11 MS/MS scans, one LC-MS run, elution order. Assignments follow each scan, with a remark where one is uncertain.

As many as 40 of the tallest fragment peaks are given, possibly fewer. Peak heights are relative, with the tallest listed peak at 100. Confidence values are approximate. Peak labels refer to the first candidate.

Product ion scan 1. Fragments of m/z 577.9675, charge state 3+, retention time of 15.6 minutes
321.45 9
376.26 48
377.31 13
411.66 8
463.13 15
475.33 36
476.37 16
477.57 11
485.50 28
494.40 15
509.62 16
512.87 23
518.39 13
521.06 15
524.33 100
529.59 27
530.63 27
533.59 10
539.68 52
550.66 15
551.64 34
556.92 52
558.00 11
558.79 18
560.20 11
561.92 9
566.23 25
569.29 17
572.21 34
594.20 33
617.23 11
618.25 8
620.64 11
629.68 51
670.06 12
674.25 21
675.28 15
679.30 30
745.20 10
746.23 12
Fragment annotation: y1+ +K[+229.1629] = 376.26, y2+ +V = 475.33, y4+ +AA = 617.23, y9++ = 561.92, b6++ = 494.40, b9++ +AGA = 594.20, b4-H3PO4++ = 321.45, b5-H2O++ = 411.66, b10++ or b11-H3PO4++ = 629.68, y5+ or y11++ = 674.25, prec-H2O+++ = 572.21, y1+ isotope = 377.31, y2+ isotope = 476.37
Candidates, best first: {"[+229.1629]-RGS[+79.9663]ETM[+15.9949]AGAAVK[+229.1629]": 0.80, "[+229.1629]-RGSET[+79.9663]M[+15.9949]AGAAVK[+229.1629]": 0.20}
Organism: Mus musculus; Precursor neutral mass: 1730.881 Da

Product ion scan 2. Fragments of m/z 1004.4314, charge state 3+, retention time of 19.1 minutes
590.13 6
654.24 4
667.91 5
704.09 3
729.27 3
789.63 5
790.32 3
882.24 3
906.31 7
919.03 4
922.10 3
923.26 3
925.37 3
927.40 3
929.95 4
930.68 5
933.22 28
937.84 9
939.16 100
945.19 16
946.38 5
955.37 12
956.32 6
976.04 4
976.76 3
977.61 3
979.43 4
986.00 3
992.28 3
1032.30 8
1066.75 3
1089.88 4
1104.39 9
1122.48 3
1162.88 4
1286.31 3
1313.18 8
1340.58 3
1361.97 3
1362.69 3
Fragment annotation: y6+ = 590.13, y20++ = 979.43, b21-H3PO4++ = 1162.88, b24-H3PO4++ = 1313.18
Candidates, best first: {"[+229.1629]-DGAERES[+79.9663]PRPPAAAEAPAGS[+79.9663]DGEDGGR": 0.60}
Precursor neutral mass: 3010.272 Da

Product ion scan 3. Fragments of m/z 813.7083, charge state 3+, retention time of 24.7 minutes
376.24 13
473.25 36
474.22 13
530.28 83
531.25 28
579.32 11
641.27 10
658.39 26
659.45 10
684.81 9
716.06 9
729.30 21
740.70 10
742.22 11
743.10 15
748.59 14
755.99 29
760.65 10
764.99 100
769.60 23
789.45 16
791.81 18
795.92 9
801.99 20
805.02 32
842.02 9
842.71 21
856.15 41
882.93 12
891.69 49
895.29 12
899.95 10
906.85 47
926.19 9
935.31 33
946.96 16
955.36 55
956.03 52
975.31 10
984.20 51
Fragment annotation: y1+ +K[+229.1629] = 376.24, y2+ +P = 473.25, y3+ +G = 530.28, y4+ +Q = 658.39, b3+ +[+229.1629]-HIV = 579.32, b6+ +SND = 895.29, b12++ = 791.81, b13++ +E = 856.15, b14++ +A = 891.69, b15++ +Q = 955.36, b16++ +G = 984.20, b11-H3PO4++ = 684.81, b12-H3PO4++ = 742.22, b15-H3PO4++ = 906.85, b16-H3PO4++ = 935.31, y5+ or y11++ = 729.30, y2+ isotope = 474.22, y3+ isotope = 531.25, y4+ isotope = 659.45
Candidates, best first: {"[+229.1629]-HIVSNDSSDS[+79.9663]DDEAQGPK[+229.1629]": 0.30, "[+229.1629]-HIVSNDS[+79.9663]SDSDDEAQGPK[+229.1629]": 0.25, "[+229.1629]-HIVSNDSS[+79.9663]DSDDEAQGPK[+229.1629]": 0.20, "[+229.1629]-HIVS[+79.9663]NDSSDSDDEAQGPK[+229.1629]": 0.15}
Organism: Mus musculus; Precursor neutral mass: 2438.103 Da

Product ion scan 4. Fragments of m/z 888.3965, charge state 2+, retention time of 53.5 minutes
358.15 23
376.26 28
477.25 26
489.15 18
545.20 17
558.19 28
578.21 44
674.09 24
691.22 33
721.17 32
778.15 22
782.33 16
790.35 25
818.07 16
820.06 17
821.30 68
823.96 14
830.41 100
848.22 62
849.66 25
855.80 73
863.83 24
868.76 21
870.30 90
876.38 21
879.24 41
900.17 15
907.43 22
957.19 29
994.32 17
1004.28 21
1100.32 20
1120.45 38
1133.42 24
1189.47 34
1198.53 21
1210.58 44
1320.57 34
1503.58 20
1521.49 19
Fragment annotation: y4+ = 545.20, y5+ +E = 674.09, y7+ +PE = 900.17, y8+ +G = 957.19, y9+ +Y = 1120.45, b1+ +[+229.1629]-Q = 358.15, b2+ +M = 489.15, b5+ +S[+79.9663]YG = 876.38, y10-H3PO4+ = 1189.47, y11-H3PO4+ = 1320.57, b3-H3PO4+ = 558.19, b4-H3PO4+ = 721.17, b5-H3PO4+ = 778.15, b7-H3PO4+ = 1004.28, b8-H3PO4+ = 1133.42, b11-H3PO4+ = 1503.58, a5+ = 848.22, prec-H2O++ = 879.24
Candidates, best first: {"[+229.1629]-QMS[+79.9663]YGPEEQLER": 0.99}
Monoisotopic mass: 1774.7800 Da; Organism: Mus musculus; Precursor neutral mass: 1774.778 Da; Order taken from the database: P6-E7, Q9-R12

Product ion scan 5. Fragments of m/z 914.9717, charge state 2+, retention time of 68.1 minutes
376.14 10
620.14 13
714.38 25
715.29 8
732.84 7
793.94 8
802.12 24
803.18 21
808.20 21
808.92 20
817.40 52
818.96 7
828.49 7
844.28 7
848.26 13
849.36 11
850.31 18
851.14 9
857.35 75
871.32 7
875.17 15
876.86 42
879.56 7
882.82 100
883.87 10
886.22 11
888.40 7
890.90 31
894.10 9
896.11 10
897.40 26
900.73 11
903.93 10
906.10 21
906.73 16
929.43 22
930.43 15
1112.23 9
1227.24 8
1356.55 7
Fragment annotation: y6+ = 929.43, b4+ = 620.14, b6-H3PO4+ = 802.12, y1+ or a2+ = 376.14, prec-H2O++ = 906.10, prec-NH3++ = 906.73, y6+ isotope = 930.43
Candidates, best first: {"[+229.1629]-SSSELS[+79.9663]PEVVEK[+229.1629]": 0.80}
Precursor neutral mass: 1827.929 Da

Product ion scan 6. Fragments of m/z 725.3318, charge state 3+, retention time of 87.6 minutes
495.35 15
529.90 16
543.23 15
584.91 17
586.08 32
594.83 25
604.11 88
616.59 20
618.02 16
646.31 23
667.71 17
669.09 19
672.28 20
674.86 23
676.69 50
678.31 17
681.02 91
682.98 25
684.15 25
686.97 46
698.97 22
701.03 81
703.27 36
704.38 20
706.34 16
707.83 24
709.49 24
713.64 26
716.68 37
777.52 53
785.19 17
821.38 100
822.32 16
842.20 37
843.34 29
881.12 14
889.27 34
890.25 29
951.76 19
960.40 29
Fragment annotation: y7+ = 785.19, y8+ +G = 842.20, y9++ +F = 495.35, y12++ +EES[+79.9663] = 707.83, b3+ +[+229.1629]-LSL = 543.23, b4+ +C[+57.0215] = 703.27, b6+ +GE = 889.27, b10-H3PO4++ = 646.31, b4+ isotope = 704.38
Candidates, best first: {"[+229.1629]-LSLC[+57.0215]GEES[+79.9663]FGTGSDHIR": 0.95}
Monoisotopic mass: 2172.9714 Da; Organism: Mus musculus; Precursor neutral mass: 2172.974 Da; Order taken from the database: L1-L3, E7-S8, T11-R17

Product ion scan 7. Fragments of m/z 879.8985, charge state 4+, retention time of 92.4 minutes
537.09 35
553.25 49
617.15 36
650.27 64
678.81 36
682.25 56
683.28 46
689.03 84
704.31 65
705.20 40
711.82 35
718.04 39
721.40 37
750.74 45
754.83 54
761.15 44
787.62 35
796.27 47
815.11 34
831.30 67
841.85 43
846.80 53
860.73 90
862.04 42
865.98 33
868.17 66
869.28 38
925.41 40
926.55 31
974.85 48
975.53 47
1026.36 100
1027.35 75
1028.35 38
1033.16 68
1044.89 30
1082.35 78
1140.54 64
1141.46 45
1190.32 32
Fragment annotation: y4+ = 553.25, y5+ +E = 682.25, y6+ +W = 868.17, y8+ +GT = 1026.36, b14-H3PO4++ = 925.41, b18-H3PO4++ = 1140.54, b15-H3PO4++ or b14++ = 974.85, y6+ isotope = 869.28, y8+ isotope = 1027.35
Candidates, best first: {"[+229.1629]-ALQQHQHGYDS[+79.9663]DEEVDSELGTWEHQLR": 0.85, "[+229.1629]-ALQQHQHGYDSDEEVDS[+79.9663]ELGTWEHQLR": 0.10}
Monoisotopic mass: 3515.5582 Da; Organism: Mus musculus; Precursor neutral mass: 3515.565 Da; Order taken from the database: A1-L19, G20-T21, H24-R27

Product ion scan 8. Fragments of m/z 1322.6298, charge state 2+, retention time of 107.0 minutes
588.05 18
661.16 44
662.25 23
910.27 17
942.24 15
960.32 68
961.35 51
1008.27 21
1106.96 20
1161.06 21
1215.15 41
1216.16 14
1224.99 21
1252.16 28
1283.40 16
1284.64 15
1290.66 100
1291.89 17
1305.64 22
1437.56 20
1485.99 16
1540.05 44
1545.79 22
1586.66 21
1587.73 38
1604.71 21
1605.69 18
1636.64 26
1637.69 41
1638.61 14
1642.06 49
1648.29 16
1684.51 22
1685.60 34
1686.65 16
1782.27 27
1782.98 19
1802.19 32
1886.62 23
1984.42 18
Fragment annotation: y4+ = 661.16, y7+ +PSD = 960.32, y13+ = 1636.64, b7+ = 1008.27, b13+ = 1684.51, b7-H3PO4+ = 910.27, b13-H3PO4+ = 1586.66, y4+ isotope = 662.25, y7+ isotope = 961.35
Candidates, best first: {"[+229.1629]-AS[+79.9663]PITNDGEDEFVPSDGLDK[+229.1629]": 0.50, "[+229.1629]-ASPIT[+79.9663]NDGEDEFVPSDGLDK[+229.1629]": 0.05}
Precursor neutral mass: 2643.245 Da

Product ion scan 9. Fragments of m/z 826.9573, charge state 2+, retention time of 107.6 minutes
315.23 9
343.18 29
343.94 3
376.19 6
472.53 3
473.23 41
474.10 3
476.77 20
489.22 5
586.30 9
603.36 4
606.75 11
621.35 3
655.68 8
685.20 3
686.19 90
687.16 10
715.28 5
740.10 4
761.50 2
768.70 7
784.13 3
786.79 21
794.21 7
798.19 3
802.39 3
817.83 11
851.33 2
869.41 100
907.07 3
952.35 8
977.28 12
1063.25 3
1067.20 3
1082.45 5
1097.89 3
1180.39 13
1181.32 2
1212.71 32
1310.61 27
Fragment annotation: y1+ +K[+229.1629] = 376.19, y2+ +P = 473.23, y3+ +I = 586.30, y4+ +E = 715.28, y6+ +PG = 869.41, y9+ +PYT[+79.9663] = 1310.61, y9++ = 655.68, b1+ +[+229.1629]-I = 343.18, b3+ +PY = 603.36, b8+ = 1180.39, y6-H2O+ = 851.33, y7-H3PO4+ = 952.35, y7-H3PO4++ = 476.77, y9-H3PO4+ = 1212.71, y9-H3PO4++ = 606.75, b4-H3PO4+ = 686.19, b8-H3PO4+ = 1082.45, a1+ = 315.23, prec-H2O++ = 817.83, y2+ isotope = 474.10, b4-H3PO4+ isotope = 687.16, b8+ isotope = 1181.32
Candidates, best first: {"[+229.1629]-IPYT[+79.9663]PGEIPK[+229.1629]": 0.99}
Monoisotopic mass: 1651.8992 Da; Organism: Mus musculus; Precursor neutral mass: 1651.900 Da; Order taken from the database: P2-Y3, P5-G6

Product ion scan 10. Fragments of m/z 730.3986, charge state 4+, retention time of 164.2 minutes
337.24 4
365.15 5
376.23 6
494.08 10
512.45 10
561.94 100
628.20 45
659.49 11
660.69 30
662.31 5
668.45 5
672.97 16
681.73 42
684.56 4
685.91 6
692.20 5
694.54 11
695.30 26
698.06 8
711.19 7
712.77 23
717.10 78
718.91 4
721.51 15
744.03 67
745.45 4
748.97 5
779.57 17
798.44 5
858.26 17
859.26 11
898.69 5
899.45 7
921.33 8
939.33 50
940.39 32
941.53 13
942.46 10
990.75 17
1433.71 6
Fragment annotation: y1+ +K[+229.1629] = 376.23, y4++ +PAE = 337.24, y8++ = 561.94, y12++ = 744.03, y13++ +A = 779.57, y17++ = 990.75, b11++ = 681.73, b12++ +A = 717.10, b5-H2O+ = 721.51, a6+ = 798.44, y11++ or y12-H3PO4++ = 695.30
Candidates, best first: {"[+229.1629]-LLAPDSLPPDLAPAPVPQGS[+79.9663]PAEK[+229.1629]": 0.90}
Monoisotopic mass: 2917.5608 Da; Organism: Mus musculus; Precursor neutral mass: 2917.565 Da; Order taken from the database: L1-L7, P8-L11, P13-V16, P17-S20, P21-E23

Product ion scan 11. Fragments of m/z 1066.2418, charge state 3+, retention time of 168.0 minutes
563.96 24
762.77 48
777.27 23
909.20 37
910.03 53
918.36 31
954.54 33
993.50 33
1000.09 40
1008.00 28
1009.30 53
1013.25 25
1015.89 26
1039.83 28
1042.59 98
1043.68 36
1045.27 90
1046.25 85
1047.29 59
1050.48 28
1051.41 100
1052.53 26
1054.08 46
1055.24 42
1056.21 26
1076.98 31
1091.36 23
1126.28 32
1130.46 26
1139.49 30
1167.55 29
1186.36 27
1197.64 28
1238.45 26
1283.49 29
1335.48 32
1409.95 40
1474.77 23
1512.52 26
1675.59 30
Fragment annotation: y12++ = 762.77, y15++ +PPV = 909.20, y18++ +PGT[+79.9663] = 1076.98
Candidates, best first: {"[+229.1629]-TQLWASEPGT[+79.9663]PPVPTSLPSQNPILK[+229.1629]": 0.50, "[+229.1629]-TQLWAS[+79.9663]EPGTPPVPTSLPSQNPILK[+229.1629]": 0.10}
Precursor neutral mass: 3195.704 Da

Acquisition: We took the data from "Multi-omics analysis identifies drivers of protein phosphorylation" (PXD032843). Source organism: Mus musculus. The study asks which genetic factors drive protein phosphorylation across genetically diverse mice. Heart, kidney and liver from one male and one female mouse of each of 58 Collaborative Cross strains were profiled for proteins, phosphopeptides and transcripts. Phosphorylation QTL were mapped and mediation analysis identified kinases and other regulators. Each run is a TMT multiplex of many mice. Experimental condition: strain: Collaborative Cross strains (mixed in multiplex); material: liver; treatment: fasted 6 hours; extract: Fe-NTA phosphopeptide enrichment; multiplexed samples: male and female mice of 58 Collaborative Cross strains plus pooled reference. Protein digestion was performed with trypsin. Fragmentation by CID. Low-resolution MS/MS; allow 0.5 m/z on fragment masses.